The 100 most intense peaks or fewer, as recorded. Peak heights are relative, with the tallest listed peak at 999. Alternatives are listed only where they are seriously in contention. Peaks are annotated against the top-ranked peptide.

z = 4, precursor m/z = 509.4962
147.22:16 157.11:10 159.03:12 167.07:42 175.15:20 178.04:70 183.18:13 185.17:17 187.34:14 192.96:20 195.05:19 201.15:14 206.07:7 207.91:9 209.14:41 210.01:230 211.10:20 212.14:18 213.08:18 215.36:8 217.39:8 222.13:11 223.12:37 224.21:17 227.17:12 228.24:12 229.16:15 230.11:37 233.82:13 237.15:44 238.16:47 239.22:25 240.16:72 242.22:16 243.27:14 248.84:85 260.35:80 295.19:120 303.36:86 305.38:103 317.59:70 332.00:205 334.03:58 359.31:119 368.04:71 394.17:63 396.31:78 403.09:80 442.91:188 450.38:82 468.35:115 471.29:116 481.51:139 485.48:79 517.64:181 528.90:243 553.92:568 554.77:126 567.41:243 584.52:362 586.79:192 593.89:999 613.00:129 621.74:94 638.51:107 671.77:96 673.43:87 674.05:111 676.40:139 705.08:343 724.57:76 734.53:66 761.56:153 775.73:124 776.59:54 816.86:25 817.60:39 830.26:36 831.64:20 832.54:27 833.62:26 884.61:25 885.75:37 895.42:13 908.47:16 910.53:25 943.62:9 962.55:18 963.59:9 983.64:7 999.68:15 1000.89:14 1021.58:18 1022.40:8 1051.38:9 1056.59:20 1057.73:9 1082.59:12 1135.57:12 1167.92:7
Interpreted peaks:
260.35: y2
359.31: y3
248.84: y4 2+
305.38: y5 2+
724.57: y6
884.61: y7
442.91: y7 2+
334.03: y8 3+
528.90: y9 2+
621.74: y10 2+
671.77: y11 2+
775.73: y13 2+
517.64: y13 3+
593.89: y15 3+
613.00: y10-H2O 2+
240.16: b2-NH3
468.35: b4-H2O
676.40: b6-H2O
481.51: b8-H2O 2+
567.41: b10-H2O 2+
705.08: b12-H2O 2+
761.56: b13-H2O 2+
Peptide matches:
1) QQTQHAVE(cam)GDC(cam)DIHVLK (confidence 55%)
2) QQTQH(cam)AVEGDC(cam)DIHVLK (confidence 10%)
3) QQTQHAVEGD(cam)C(cam)DIHVLK (confidence 5%)
4) something unlisted (confidence 30%)
Same sequence; the site is what is uncertain.

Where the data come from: Origin (species): Homo sapiens. Conditions of this sample: strain: MDA-MB-231; material: cells; extract: avidin pulldown of biotinylated proteins. The peptides result from digestion with trypsin. The mass spectrometer was LTQ Orbitrap Velos. Fragment tolerance: 0.5 m/z.